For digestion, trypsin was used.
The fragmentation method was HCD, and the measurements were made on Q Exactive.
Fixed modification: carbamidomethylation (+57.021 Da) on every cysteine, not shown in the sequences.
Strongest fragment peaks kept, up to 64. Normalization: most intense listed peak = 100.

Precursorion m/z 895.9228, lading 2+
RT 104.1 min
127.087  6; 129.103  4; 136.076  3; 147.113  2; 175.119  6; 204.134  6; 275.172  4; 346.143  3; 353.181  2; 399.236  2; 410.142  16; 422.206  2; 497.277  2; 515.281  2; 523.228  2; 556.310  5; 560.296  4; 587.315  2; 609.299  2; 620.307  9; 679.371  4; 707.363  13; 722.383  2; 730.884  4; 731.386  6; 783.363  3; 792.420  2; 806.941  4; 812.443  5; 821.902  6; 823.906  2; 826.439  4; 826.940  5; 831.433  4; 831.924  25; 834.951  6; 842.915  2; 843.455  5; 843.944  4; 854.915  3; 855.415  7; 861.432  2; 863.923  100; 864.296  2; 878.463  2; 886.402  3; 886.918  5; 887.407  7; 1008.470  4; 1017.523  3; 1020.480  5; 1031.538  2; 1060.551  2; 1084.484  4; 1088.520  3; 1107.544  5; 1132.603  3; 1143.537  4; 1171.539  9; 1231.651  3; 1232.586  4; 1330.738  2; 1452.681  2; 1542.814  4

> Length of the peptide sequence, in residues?
The peptide is 15 residues long.

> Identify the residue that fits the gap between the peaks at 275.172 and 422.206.
The gap equals 147.034 and corresponds to methionine (M) with oxidation, which has a residue mass of 147.035.

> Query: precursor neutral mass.
Neutral mass = 2 × (m/z − 1.00728) = 1789.831 Da.

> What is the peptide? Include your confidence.
RFQQFPGM[Oxidation]YPTM[Oxidation]AGK
Estimated confidence: very strong, 99%

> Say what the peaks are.
  863.923 prec-CH4SO++
  707.363 b5
  620.307 y6
  1171.539 b9
  887.407 prec-NH3++
  204.134 y2
  556.310 y6-CH4SO
  886.918 prec-H2O++
  1107.544 b9-CH4SO
  1020.480 y10-CH4SO
  129.103 y1-H2O
  275.172 y3
  1008.470 b8
  1084.484 y10
  560.296 b4
  1143.537 a9
  679.371 a5
  136.076 imm(Y)
  783.363 y7
  346.143 internal PTM[Oxidation]
  422.206 y4
  147.113 y1
  861.432 b7
  1452.681 b12-CH4SO

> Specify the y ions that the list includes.
y1, y2, y3, y4, y6, y7 and y10.

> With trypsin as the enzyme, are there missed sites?
The count is 1, after R1.

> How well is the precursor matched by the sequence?
From the calculated m/z, 895.9213, an error of +1.7 ppm follows.